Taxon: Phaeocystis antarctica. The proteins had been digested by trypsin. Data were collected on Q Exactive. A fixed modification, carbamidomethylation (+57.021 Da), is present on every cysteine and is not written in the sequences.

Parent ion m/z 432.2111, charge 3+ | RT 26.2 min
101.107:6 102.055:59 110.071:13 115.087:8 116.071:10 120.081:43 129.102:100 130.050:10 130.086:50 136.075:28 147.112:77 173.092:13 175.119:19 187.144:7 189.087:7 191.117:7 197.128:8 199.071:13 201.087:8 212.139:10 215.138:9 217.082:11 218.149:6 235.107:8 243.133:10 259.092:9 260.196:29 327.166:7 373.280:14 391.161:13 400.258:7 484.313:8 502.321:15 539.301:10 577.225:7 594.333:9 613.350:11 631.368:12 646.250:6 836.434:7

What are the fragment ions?
y(1) = 147.112, y(2) = 260.196, y(3) = 373.280, y(3)++ = 187.144, y(4) = 502.321, y(5) = 631.368, b(3) = 391.161, b(5) = 577.225, y(1)-H2O = 129.102, y(1)-NH3 = 130.086, y(4)-H2O = 484.313, y(5)-H2O = 613.350, b(2)-CH4SO = 212.139, b(3)-CH4SO = 327.166, b(6)-H2O = 646.250, a(1) = 101.107, immonium E = 102.055

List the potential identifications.
KM(ox)DEGSEELLK
Match confidence: confident, 99%

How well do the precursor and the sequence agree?
The calculated m/z comes out at 432.2114, for an error of -0.6 ppm.